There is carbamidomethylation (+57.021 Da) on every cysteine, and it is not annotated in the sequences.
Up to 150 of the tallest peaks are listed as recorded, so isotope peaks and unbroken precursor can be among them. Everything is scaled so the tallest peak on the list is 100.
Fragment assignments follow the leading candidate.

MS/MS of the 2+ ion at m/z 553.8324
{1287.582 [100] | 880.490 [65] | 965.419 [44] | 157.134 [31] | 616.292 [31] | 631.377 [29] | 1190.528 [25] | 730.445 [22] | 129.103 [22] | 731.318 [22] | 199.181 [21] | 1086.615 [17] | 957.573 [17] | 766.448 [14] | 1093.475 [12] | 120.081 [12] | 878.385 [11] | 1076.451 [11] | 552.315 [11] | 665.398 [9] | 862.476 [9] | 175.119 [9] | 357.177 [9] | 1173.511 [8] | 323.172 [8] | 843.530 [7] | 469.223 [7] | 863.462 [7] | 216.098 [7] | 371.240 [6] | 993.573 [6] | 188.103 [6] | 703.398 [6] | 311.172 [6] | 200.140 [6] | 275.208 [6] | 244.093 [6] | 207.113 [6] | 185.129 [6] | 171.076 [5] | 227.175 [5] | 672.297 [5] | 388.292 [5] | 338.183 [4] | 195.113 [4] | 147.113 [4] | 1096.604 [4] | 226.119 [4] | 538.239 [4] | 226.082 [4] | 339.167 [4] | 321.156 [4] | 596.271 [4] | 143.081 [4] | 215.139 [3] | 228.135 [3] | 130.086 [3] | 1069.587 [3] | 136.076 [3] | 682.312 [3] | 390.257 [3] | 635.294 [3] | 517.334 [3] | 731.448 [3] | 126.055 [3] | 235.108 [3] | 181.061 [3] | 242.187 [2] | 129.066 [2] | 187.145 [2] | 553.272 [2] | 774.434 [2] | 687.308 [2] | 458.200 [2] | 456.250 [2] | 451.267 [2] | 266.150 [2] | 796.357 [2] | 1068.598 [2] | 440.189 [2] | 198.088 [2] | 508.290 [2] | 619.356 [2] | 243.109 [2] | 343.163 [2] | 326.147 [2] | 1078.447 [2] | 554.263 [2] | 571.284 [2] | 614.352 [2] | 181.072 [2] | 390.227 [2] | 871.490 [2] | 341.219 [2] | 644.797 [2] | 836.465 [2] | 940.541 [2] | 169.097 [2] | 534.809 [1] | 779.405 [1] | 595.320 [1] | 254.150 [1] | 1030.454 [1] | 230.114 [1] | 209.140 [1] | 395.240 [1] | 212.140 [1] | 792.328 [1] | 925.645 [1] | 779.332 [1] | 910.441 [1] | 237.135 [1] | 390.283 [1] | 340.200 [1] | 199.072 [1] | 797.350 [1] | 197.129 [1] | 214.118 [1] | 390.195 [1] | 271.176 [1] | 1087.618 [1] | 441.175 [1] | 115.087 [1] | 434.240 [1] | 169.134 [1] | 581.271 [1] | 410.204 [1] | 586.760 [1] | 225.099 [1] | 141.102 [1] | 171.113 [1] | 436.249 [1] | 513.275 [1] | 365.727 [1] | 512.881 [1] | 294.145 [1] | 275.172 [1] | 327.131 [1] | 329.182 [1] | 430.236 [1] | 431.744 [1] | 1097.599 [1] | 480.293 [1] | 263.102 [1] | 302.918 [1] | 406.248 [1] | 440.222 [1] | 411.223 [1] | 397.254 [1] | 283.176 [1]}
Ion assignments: 175.119: y1 +R, 451.267: y3 +YL, 665.398: y5 +LT, 766.448: y6 +T, 880.490: y7 +N, 993.573: y8 +I, 227.175: b2 +LI, 341.219: b3 +N, 271.176: y2-NH3, 434.240: y3-NH3, 862.476: y7-H2O, 863.462: y7-NH3, 431.744: y7-H2O++, 199.181: a2, 136.076: immonium Y
Ranking: {"LINTLTYLR": "90%", "LINTLTLYR": "10%"}
Monoisotopic mass: 1105.6495 Da | Share of listed intensity explained: 18% | Cleavages seen: 6 of 8 | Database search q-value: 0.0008
Probable co-eluting peptide: NTQNIENLVNELKK/3 at m/z 552.97, with 147.113: y1, 216.098: b2, 275.208: y2, 388.292: y3, 458.200: b4, 517.334: y4, 571.284: b5, 631.377: y5, 730.445: y6, 843.530: y7, 957.573: y8, 1086.615: y9

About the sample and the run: Comparative genomics of bovine digital dermatitis treponemes, human treponemes and a bovine gastrointestinal treponeme, supported by shotgun proteomics of the sequenced strains grown in routine culture. Proteomes were used to confirm expression of genes unique to bovine strains, such as the phosphate utilisation cluster and the mannuronic acid sugar pathway. Conditions of this sample: organism: Treponema phagedenis; material: cell pellet. The proteins underwent trypsin digestion. Acquisition was done on Q Exactive.